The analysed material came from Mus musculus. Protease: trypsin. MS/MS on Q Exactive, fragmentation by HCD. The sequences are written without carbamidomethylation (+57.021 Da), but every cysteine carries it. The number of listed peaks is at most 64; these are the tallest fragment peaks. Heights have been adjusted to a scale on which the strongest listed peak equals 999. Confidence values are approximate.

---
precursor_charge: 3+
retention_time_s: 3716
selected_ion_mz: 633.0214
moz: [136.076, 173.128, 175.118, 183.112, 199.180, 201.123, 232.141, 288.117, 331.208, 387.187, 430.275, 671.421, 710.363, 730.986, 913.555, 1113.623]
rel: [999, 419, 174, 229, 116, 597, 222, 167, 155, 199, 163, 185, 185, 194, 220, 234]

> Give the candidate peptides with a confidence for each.
VTADVINAAEK(+114.04)LQVVGR, 99%

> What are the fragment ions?
173.128 = a2, 175.118 = y1, 183.112 = b2-18, 201.123 = b2, 232.141 = y2, 288.117 = int TAD, 331.208 = y3, 387.187 = b4, 430.275 = y4, 671.421 = y6, 913.555 = y7, 1113.623 = y9

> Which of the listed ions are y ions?
y1, y2, y3, y4, y6, y7 and y9.